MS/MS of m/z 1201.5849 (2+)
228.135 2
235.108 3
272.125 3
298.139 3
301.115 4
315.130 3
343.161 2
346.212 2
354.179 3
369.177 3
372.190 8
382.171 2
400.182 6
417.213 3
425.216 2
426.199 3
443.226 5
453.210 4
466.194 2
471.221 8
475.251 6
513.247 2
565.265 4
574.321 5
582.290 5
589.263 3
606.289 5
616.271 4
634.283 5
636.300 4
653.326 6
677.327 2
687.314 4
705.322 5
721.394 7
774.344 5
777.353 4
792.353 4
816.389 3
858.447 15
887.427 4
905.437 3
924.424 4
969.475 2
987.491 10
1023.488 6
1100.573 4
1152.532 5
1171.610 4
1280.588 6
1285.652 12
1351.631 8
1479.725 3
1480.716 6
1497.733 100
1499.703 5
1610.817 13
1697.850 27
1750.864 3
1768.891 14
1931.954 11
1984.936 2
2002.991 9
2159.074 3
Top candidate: GAN[+0.9840]GVAYASLPDNAIEHFVEQAK - fairly confident
PTMs: deamidation on N3
Formula: C106H160N28O36
Error: +0.1 ppm
Source protein: Pyruvate carboxylase (SMACR_05967, A0A8S8ZUM7)
Position in protein: 618-640
Taxon: Sordaria macrospora
Observed mass: 2401.155 Da
Peak identities: 1497.733 (y(13)), 1697.850 (y(15)), 858.447 (y(7)), 1768.891 (y(16)), 1610.817 (y(14)), 1285.652 (y(11)), 1931.954 (y(17)), 987.491 (y(8)), 2002.991 (y(18)), 471.221 (b(6)), 372.190 (a(5)), 721.394 (y(6)), 400.182 (b(5)), 475.251 (y(4)), 1480.716 (y(13)-NH3), 443.226 (a(6)), 705.322 (b(8)), 634.283 (b(7)), 574.321 (y(5)), 606.289 (a(7)), 774.344 (b(9)-H2O), 1100.573 (y(9)), 887.427 (b(10)-H2O), 1171.610 (y(10)), 453.210 (b(6)-H2O), 687.314 (b(8)-H2O), 301.115 (b(4)), 792.353 (b(9)), 616.271 (b(7)-H2O), 1479.725 (y(13)-H2O), 1750.864 (y(16)-H2O), 905.437 (b(10)), 235.108 (AY internal), 2159.074 (y(20)), 272.125 (N[+0.9840]GV internal), 382.171 (b(5)-H2O), 346.212 (y(3)), 343.161 (AN[+0.9840]GV internal), 228.135 (GVA internal), 513.247 (EHFV internal), 677.327 (a(8)), 969.475 (y(8)-H2O)

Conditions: This sample is of Sordaria macrospora origin. Sample conditions: material: mycelium; medium: Sordaria Westergaard's medium with 50 nM biotin and 40 mg/L arginine; time: 4 days growth; treatment: biotin boost 10 µM, 30 min; extract: biotin affinity purification (Strep-Tactin). The digesting enzyme was trypsin. Acquired on Q Exactive HF. Fragment m/z values are singly charged equivalents where a charge could be assigned, and as recorded otherwise.